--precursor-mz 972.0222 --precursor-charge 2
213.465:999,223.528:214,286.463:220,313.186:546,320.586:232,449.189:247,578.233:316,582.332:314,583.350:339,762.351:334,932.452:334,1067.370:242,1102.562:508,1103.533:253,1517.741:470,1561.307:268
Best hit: VVNISSLQGLK(+42.01)ALENC(+57.02)R
Estimated confidence: very likely
Alternative assignments: none close
PTMs: acetylation on K11 and carbamidomethylation on C16; Chemical formula: C82H143N25O27S; Theoretical neutral mass: 1942.0306 Da; Mass error: -0.4 ppm; Intensity explained: 39%; Organism: Mus musculus
Peak labels:
213.465:999 [n/a],223.528:214 [n/a],286.463:220 [n/a],313.186:546 [b3+],320.586:232 [n/a],449.189:247 [y3+],578.233:316 [y4+],582.332:314 [n/a],583.350:339 [n/a],762.351:334 [y6+],932.452:334 [y7+],1067.370:242 [n/a],1102.562:508 [y9+],1103.533:253 [n/a],1517.741:470 [n/a],1561.307:268 [n/a]

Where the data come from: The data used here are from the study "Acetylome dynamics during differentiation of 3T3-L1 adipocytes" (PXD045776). Taxon: Mus musculus. Recorded for this sample: strain: 3T3-L1; material: differentiating adipocyte cells; extract: acetyl-lysine peptide immunoaffinity enrichment. Peptides were generated by digestion with trypsin. The mass spectrometer was Q Exactive HF.